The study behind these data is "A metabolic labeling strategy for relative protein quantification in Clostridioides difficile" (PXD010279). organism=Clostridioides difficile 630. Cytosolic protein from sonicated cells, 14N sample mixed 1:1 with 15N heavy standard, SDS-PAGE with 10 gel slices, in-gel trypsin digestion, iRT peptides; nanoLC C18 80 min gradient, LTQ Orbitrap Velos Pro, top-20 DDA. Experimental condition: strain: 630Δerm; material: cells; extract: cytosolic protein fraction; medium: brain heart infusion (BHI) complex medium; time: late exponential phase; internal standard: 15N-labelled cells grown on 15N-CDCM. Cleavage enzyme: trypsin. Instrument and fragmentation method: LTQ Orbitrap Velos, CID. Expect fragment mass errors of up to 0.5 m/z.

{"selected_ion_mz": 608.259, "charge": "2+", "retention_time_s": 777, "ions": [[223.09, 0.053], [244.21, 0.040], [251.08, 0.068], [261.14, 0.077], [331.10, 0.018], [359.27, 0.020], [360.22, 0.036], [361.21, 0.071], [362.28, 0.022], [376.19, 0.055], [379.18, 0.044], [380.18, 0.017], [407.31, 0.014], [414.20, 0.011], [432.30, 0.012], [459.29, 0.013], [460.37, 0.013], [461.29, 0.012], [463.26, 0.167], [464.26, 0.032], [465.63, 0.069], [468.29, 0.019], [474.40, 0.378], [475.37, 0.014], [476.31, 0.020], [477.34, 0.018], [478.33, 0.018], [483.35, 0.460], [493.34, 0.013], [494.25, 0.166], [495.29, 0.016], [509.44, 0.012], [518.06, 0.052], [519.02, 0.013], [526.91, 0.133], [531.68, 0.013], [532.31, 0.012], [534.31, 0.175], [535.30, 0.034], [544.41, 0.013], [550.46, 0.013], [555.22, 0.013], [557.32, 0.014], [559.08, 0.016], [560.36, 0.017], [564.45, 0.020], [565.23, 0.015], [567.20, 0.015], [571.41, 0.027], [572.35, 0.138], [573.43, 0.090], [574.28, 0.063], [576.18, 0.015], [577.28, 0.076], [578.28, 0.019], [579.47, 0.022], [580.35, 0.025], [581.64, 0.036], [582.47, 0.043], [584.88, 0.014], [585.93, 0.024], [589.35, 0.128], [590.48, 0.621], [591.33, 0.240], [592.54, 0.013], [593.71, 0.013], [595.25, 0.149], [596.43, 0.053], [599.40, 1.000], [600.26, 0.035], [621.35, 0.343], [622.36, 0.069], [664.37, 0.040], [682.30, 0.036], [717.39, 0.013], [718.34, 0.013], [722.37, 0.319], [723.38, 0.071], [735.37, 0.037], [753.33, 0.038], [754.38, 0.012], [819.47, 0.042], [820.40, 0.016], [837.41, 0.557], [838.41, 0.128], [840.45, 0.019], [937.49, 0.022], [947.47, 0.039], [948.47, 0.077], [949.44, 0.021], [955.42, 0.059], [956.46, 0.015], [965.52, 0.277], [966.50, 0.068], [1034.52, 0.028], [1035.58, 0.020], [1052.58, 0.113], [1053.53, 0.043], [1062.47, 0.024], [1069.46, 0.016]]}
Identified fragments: y3 +GGK at 261.14 | y4 +D at 376.19 | y5 +S at 463.26 | y6 +A at 534.31 | y7 +S at 621.35 | y8 +T at 722.37 | y9 +D at 837.41 | y10 +Q at 965.52 | y10(2+) at 483.35 | y11 +S at 1052.58 | y11(2+) at 526.91 | b2 +YS at 251.08 | b3 +Q at 379.18 | b4 +D at 494.25 | b5 +T at 595.25 | b6 +S at 682.30 | b7 +A at 753.33 | b9 +SD at 955.42 | y3-17 at 244.21 | y9-18 at 819.47 | y10-18 at 947.47 | y10-17 at 948.47 | y10-18(2+) at 474.40 | y11-18 at 1034.52 | b3-18 at 361.21 | b4-18 at 476.31 | b5-18 at 577.28 | b6-18 at 664.37 | b7-18 at 735.37 | b9-18 at 937.49 | a2 at 223.09 | precursor-18(2+) at 599.40 | y5 13C at 464.26 | b4 13C at 495.29 | y6 13C at 535.30 | b5 13C at 596.43 | y7 13C at 622.36 | y8 13C at 723.38 | b7 13C at 754.38 | y9 13C at 838.41 | y10-17 13C at 949.44 | b9 13C at 956.46 | y10 13C at 966.50 | y11-18 13C at 1035.58 | y11 13C at 1053.53
Best match: YSQDTSASDGGK
Probability correct: 0.99
PTMs: none
Molecular formula: C48H74N14O23
Monoisotopic mass: 1214.5051 Da
Matched intensity: 72%
Bonds covered: 9 of 11
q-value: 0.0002
From protein: Peptidylprolyl isomerase PrsA-like (prsA1, Q180Z8)
Position in protein: 229-240
Organism: Clostridioides difficile
Order not fixed by the main ion series: G10-K12